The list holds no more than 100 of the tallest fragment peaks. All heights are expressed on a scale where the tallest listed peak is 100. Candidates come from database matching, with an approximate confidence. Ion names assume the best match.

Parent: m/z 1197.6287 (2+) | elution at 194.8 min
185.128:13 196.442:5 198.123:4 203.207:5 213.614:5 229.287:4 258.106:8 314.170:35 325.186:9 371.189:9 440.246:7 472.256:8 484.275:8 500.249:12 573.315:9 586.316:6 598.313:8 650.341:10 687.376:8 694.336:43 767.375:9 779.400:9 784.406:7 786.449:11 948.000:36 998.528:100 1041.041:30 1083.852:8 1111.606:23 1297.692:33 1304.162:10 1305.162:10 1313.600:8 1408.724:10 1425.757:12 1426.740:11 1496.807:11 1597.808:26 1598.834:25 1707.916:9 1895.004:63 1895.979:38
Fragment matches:
687.376  y6
786.449  y7 +V
998.528  y9 +PD
1111.606  y10 +L
1297.692  y11 +W
1425.757  y12 +Q
1496.807  y13 +A
1597.808  y14 +T
1895.004  y17 +PSL
948.000  y17²⁺
1041.041  y18²⁺ +W
185.128  b2 +AL
314.170  b3 +E
500.249  b4 +W
1408.724  y12-NH3
779.400  b7-H2O
472.256  a4
Top candidate: ALEWPSLTAQWLPDVTRPEGK
Certainty: very strong
Next best: -
PTMs: none | Formula: C110H168N28O32 | Share of listed intensity explained: 61% | Bonds covered: 11 of 20 | Source protein: Histone-binding protein RBBP4 (RBBP4, Q09028) | Taxon: Homo sapiens | Observed mass: 2393.243 Da

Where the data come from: The sample originates from Homo sapiens. Sample details: strain: LoVo. Fragmentation = HCD.